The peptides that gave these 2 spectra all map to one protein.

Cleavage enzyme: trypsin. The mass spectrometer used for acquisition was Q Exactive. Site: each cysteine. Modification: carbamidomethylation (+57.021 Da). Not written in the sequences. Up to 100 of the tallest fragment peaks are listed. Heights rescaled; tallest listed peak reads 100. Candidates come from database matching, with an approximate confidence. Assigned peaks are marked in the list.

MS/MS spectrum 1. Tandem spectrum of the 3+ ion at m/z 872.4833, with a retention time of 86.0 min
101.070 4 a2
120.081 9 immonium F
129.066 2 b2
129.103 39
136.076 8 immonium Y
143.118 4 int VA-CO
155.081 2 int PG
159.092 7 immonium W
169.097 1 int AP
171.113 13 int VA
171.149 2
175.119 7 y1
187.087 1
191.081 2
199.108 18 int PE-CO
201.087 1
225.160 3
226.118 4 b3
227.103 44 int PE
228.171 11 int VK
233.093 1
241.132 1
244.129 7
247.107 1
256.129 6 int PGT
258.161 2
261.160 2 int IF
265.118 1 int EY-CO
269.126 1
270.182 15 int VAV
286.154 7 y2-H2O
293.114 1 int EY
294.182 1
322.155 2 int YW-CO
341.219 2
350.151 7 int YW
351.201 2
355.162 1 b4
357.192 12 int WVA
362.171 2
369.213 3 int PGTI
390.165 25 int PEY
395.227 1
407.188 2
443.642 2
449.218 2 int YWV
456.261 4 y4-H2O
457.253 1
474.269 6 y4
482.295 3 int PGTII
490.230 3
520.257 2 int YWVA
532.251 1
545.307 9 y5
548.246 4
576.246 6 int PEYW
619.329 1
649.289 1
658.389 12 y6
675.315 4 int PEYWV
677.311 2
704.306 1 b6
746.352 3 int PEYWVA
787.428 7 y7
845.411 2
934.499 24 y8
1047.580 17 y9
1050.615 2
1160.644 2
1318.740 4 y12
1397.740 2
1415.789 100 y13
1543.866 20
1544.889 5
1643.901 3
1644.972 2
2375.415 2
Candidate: GAPEYWVAVVKPGTIIFELAGIER
Match confidence: very high
Other possibilities: none close

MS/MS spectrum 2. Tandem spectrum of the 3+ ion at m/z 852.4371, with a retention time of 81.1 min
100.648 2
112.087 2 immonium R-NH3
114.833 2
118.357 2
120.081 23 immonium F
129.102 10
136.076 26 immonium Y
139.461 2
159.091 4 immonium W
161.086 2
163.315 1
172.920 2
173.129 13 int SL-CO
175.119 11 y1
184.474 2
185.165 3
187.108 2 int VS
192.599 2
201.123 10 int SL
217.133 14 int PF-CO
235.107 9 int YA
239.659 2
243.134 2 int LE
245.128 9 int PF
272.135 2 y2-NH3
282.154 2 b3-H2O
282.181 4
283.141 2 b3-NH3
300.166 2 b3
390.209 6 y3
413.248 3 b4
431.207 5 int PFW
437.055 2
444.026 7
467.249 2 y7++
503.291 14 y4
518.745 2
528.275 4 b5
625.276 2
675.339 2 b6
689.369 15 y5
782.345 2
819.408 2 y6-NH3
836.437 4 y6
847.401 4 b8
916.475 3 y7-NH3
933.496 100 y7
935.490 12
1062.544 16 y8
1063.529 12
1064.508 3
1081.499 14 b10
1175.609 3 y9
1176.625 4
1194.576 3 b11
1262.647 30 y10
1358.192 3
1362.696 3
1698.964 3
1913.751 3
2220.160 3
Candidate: GNKIDFGDYALVSLEPFWLTNR
Match confidence: very high
Other possibilities: none close

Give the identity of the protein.
Large ribosomal subunit protein uL16 (rplP, A0A0B7GX64, Treponema phagedenis).

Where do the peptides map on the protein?
GNKIDFGDYALVSLEPFWLTNR (25-46), GAPEYWVAVVKPGTIIFELAGIER (89-112).

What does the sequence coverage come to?
Sequence coverage: 46/139 residues, 33%.